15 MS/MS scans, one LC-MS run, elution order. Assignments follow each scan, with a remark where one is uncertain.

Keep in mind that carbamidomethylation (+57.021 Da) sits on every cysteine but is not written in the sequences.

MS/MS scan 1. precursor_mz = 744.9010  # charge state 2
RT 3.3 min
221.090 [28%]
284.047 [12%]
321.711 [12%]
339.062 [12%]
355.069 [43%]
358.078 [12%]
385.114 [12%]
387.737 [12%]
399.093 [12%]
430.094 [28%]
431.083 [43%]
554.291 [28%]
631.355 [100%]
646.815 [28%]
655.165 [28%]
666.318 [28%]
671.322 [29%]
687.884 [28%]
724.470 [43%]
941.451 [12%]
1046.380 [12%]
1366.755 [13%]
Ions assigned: no assignments
Likeliest peptide: unidentified
Precursor neutral mass: 1487.787 Da

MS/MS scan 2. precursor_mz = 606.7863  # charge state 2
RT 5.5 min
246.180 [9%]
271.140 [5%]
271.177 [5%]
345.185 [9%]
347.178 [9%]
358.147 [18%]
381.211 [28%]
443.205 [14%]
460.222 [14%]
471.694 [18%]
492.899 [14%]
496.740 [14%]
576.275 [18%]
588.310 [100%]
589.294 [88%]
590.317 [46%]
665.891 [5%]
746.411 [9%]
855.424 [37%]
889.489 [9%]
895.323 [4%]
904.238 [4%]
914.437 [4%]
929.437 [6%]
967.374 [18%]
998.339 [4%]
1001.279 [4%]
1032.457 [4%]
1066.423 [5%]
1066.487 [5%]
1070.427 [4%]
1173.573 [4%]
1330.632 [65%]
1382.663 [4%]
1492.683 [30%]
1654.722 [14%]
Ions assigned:
y2: 246.18
b3: 358.15
y9(2+): 496.74
y8: 855.42
b9: 967.37
y10-17: 1032.46
Likeliest peptide: YGHPDGPQDVK
Conf.: 60%
Precursor neutral mass: 1211.558 Da

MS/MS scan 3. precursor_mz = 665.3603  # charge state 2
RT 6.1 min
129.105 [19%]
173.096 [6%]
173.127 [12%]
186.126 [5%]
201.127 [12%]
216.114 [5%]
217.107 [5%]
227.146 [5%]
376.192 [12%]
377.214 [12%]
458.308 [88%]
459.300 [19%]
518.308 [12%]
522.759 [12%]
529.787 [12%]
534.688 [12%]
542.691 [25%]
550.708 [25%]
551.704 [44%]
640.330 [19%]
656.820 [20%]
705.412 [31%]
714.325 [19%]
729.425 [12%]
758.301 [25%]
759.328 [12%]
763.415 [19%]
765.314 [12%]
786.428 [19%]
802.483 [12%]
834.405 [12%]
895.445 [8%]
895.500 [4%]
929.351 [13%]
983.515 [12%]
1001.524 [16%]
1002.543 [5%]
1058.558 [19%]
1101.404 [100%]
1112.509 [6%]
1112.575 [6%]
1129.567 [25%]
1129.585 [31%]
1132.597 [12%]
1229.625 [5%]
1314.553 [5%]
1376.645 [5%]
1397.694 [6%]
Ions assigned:
a2: 173.13
b2: 201.13
y10(2+): 529.79
y6: 729.43
y9-18: 983.52
y9: 1001.52
y10: 1058.56
y11-17: 1112.58
y11: 1129.59
Likeliest peptide: TVAGNTGPELSRK
Conf.: 75%
Precursor neutral mass: 1328.706 Da

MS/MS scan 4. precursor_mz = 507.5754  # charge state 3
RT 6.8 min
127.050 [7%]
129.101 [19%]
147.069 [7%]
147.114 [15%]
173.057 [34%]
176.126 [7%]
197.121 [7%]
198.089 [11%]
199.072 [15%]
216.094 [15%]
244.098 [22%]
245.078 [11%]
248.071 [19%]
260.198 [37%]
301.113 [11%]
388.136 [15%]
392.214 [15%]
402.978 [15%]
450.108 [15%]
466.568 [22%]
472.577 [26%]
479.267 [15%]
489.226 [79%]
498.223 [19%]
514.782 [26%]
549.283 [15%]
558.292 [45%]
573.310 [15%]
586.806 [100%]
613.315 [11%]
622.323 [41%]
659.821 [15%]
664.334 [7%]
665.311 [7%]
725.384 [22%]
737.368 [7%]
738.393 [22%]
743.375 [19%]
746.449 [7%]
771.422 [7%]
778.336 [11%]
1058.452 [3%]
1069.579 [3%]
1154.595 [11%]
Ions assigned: no assignments
Likeliest peptide: not identified
Precursor neutral mass: 1519.704 Da

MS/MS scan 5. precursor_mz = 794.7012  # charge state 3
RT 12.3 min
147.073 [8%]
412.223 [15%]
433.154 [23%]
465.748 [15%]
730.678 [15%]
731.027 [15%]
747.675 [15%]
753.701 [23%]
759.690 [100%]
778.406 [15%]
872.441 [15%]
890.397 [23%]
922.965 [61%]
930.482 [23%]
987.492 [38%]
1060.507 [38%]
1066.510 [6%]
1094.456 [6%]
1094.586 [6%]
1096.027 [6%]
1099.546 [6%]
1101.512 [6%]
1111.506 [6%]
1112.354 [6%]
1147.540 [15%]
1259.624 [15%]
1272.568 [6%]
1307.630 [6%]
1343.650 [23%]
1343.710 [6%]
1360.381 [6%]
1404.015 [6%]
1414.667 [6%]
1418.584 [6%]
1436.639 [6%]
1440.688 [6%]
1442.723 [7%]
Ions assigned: no assignments
Likeliest peptide: no confident match
Precursor neutral mass: 2381.082 Da

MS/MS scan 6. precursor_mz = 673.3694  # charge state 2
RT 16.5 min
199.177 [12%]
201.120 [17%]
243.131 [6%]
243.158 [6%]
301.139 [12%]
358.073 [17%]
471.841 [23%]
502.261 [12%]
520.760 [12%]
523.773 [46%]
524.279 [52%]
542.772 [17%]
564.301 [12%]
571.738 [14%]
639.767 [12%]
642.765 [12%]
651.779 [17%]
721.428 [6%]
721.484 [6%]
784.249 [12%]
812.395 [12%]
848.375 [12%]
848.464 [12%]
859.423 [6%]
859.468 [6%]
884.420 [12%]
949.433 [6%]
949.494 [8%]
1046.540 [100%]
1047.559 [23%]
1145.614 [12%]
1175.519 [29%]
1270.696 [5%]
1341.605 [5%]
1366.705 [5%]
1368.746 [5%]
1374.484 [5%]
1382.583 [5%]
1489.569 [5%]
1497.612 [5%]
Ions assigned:
b2: 201.12
y5-18: 502.26
y10(2+): 523.77
y10(2+)+i: 524.28
y11-18(2+): 564.30
b7-18: 721.43
y8: 848.46
y9: 949.49
y10: 1046.54
y11: 1145.61
Likeliest peptide: SLVPTLQSNSTAK
Conf.: 75%
Precursor neutral mass: 1344.724 Da

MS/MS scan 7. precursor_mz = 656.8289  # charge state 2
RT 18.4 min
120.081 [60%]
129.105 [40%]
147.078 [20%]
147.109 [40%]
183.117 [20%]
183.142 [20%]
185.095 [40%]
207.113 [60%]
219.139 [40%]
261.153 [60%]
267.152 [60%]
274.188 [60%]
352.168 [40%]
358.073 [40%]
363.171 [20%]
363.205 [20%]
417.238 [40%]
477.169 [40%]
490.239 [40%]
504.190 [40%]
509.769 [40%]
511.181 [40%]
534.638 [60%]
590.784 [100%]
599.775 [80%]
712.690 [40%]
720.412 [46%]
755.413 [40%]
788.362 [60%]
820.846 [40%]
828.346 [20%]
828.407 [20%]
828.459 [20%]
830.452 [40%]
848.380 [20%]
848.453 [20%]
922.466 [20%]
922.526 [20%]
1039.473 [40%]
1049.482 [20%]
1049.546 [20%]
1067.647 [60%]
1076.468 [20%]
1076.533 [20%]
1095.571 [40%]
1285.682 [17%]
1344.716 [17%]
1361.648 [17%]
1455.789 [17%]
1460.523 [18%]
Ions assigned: no assignments
Likeliest peptide: unidentified
Precursor neutral mass: 1311.643 Da

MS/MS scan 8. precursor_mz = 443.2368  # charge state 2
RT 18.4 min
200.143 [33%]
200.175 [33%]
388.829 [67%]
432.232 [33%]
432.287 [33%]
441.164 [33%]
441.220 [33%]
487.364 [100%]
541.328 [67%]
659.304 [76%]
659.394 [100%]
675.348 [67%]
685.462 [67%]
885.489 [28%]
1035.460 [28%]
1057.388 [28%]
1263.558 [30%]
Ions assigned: no assignments
Likeliest peptide: unknown
Precursor neutral mass: 884.459 Da

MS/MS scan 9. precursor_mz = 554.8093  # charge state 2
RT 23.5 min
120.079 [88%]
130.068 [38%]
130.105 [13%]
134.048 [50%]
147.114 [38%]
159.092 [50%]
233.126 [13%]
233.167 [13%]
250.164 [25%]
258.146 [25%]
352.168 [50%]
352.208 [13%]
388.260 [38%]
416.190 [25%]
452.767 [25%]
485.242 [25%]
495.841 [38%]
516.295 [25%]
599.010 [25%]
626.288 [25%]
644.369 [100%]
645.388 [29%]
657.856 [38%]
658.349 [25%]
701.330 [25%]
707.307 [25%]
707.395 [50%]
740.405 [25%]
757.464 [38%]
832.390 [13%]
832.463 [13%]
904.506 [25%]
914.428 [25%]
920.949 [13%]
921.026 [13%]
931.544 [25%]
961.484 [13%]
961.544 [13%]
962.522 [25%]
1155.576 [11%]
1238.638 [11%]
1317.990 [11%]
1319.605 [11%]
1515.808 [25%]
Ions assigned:
imm. F: 120.08
y1: 147.11
y2-17: 258.15
b3: 352.17
y3: 388.26
y7(2+): 452.77
y5: 644.37
y6: 757.46
y8: 961.54
b8: 962.52
Likeliest peptide: FGFIQQLQK
Conf.: 80%
Precursor neutral mass: 1107.604 Da

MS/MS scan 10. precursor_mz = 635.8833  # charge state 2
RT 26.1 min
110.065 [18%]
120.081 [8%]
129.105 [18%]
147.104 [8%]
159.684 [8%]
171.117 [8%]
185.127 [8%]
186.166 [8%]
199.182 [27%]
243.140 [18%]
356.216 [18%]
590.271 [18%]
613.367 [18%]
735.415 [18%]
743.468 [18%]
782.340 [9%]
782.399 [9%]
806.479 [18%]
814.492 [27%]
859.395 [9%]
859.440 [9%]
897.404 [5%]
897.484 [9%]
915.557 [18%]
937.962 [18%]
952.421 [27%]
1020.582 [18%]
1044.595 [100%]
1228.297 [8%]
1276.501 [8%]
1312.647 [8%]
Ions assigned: no assignments
Likeliest peptide: no confident match
Precursor neutral mass: 1269.752 Da

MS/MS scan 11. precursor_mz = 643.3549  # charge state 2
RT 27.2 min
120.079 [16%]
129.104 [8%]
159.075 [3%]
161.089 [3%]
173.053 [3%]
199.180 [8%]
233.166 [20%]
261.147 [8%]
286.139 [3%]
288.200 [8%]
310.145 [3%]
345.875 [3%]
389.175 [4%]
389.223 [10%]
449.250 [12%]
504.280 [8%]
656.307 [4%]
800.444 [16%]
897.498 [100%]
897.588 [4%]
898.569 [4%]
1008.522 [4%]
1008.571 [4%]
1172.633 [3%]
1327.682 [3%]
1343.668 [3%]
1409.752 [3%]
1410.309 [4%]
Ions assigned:
imm. F: 120.08
a2: 233.17
y2: 288.20
b3: 389.22
y7(2+): 449.25
y8-18(2+): 504.28
y6: 800.44
y7: 897.50
y8-17: 1008.52
Likeliest peptide: FLQPPTQWIR
Conf.: 55%
Precursor neutral mass: 1284.695 Da

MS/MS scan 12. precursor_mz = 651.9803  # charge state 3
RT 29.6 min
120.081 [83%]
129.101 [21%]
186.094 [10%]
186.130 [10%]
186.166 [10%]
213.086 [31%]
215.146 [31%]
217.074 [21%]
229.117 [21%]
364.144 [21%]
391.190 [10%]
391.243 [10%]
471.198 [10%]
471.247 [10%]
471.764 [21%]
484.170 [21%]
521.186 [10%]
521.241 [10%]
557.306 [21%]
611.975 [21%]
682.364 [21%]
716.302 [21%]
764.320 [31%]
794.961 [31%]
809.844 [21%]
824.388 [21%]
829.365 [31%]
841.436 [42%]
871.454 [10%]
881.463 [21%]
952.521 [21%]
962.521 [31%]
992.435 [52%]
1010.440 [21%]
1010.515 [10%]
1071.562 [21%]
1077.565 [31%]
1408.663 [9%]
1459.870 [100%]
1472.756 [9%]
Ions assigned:
y3: 391.24
b6: 764.32
b8: 992.44
y9: 1077.57
Likeliest peptide: DKCSCLIDVETLEIMK
Conf.: 75%
Precursor neutral mass: 1952.919 Da

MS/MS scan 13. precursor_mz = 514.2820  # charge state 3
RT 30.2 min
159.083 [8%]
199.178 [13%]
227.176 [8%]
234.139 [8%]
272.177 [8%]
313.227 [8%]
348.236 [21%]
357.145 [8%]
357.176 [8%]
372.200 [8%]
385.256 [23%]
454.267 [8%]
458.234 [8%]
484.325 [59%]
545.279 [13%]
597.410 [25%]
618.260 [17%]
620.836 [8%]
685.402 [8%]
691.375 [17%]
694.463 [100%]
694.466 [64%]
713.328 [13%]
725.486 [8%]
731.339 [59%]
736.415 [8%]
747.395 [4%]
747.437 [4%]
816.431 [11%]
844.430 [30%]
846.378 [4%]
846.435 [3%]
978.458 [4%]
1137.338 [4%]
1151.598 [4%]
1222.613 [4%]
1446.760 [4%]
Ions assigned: no assignments
Likeliest peptide: none found
Precursor neutral mass: 1539.824 Da
Part of the spectrum fits: LLADCTGLPIVIPR (3+), giving b2 227.18, y3 385.26, y4 484.33, y5 597.41, y6 694.46, b7 731.34

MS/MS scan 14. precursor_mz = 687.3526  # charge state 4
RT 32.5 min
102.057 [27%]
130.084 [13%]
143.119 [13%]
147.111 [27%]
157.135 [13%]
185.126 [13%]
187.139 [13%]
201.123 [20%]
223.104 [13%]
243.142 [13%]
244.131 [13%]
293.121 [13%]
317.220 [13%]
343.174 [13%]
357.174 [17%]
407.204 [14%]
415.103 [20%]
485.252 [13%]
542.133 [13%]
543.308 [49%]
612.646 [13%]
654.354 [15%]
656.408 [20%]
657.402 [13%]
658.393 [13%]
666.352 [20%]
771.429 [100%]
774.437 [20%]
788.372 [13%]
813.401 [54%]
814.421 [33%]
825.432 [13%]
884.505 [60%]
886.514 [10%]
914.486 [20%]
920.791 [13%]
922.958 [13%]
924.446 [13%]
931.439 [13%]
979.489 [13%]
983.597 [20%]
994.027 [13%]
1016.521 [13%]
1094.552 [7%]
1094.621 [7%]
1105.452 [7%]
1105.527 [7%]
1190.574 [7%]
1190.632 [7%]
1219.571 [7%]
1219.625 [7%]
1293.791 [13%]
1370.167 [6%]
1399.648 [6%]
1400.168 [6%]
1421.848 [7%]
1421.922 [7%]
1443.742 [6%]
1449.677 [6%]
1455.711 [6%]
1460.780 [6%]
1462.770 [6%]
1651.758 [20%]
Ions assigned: no assignments
Likeliest peptide: no reliable match
Precursor neutral mass: 2745.381 Da

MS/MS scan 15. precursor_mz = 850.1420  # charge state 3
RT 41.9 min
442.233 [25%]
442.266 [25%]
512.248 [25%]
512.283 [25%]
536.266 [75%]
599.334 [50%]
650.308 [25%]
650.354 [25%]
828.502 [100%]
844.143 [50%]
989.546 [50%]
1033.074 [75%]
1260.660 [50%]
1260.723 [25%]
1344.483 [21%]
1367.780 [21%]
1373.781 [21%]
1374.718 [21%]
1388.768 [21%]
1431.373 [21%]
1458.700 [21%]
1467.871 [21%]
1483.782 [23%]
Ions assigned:
prec-18(3+): 844.14
y18(2+): 989.55
y19(2+): 1033.07
y12: 1260.66
y13: 1388.77
Likeliest peptide: QIELSLLSYIKDETSPLSTLIGK
Conf.: 60%
Precursor neutral mass: 2547.404 Da

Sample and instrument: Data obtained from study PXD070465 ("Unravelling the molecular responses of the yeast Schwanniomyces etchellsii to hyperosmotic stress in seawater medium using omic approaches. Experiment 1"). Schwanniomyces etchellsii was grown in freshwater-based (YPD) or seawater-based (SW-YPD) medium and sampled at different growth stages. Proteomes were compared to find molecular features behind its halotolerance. Conditions of this sample: organism: Schwanniomyces etchellsii; strain: CECT 11406; material: yeast cells. enzyme=trypsin. Spectra from TripleTOF 6600+.